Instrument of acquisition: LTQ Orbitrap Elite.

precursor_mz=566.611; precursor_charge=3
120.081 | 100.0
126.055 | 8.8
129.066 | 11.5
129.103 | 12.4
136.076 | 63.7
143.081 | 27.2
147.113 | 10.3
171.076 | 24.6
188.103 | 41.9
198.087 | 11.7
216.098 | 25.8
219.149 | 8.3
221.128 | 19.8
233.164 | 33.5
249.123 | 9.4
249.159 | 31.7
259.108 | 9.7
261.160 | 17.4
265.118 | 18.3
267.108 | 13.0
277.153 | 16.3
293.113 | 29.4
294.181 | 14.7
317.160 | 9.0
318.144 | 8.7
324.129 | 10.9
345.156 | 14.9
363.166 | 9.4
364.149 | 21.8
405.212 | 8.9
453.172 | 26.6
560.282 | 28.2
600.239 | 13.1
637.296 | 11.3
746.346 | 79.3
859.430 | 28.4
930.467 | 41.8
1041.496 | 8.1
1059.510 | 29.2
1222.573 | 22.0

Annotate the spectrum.
y1 +K = 147.113 | y2 +F = 294.181 | y4 +HE = 560.282 | y6 +GE = 746.346 | y7 +I = 859.430 | y8 +A = 930.467 | y9 +Q[+0.9840] = 1059.510 | y10 +Y = 1222.573 | b2 +NT = 216.098 | b3 +F = 363.166 | y1-H2O = 129.103 | y2-NH3 = 277.153 | y3-H2O = 405.212 | y9-H2O = 1041.496 | b2-H2O = 198.087 | a2 = 188.103 | TF-CO internal = 221.128 | FL-CO internal = 233.164 | TF internal = 249.123 | FL internal = 261.160 | YQ[+0.9840]-CO internal = 265.118 | EH internal = 267.108 | YQ[+0.9840] internal = 293.113 | GEH internal = 324.129 | YQ[+0.9840]A internal = 364.149 | GEHE internal = 453.172 | F immonium = 120.081 | Y immonium = 136.076

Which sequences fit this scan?
NTFLYQ[+0.9840]AIGEHEFK
Posterior probability: 0.99

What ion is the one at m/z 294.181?
Peak m/z 294.181 -> y2: the last 2 residues (FK), charge 1+.